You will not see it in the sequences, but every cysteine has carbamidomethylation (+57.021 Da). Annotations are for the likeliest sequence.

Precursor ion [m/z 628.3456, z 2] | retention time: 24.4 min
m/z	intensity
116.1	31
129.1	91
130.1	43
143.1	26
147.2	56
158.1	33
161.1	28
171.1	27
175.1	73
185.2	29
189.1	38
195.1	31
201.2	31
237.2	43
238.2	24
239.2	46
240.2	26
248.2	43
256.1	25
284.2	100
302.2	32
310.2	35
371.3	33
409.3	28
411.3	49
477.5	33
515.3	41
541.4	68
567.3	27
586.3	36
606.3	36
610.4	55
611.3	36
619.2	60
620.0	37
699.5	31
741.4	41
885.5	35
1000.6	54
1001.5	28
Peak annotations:
y1	175.1
b2-NH3	239.2
b2	256.1
b3	371.3
b4-NH3	411.3
y5	515.3
b11²⁺	541.4
y6	586.3
p-H2O²⁺	619.2
y7	699.5
b7	741.4
y9	885.5
y10	1000.6
y10 M+1	1001.5
Best hit: VRDGELAPAATR 99%
Chemical formula: C52H90N18O18
Theoretical neutral mass: 1254.6680 Da
Mass error: +6.8 ppm
Explained intensity: 38%
Neutral mass: 1254.677 Da
Stretches of unproven order: V1-R2, G4-E5, P8-T11

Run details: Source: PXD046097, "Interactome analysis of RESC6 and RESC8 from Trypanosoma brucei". Sampled organism(s): Trypanosoma brucei. Sample conditions: strain: procyclic form 29-13; material: mitochondrial extract; extract: streptavidin pulldown of biotinylated proteins; genotype: RESC8-TurboID, RESC14 RNAi. Digest: trypsin. MS2 spectra: HCD, acquired on Orbitrap Fusion Lumos. MS2 resolution: low (0.5 m/z tolerance).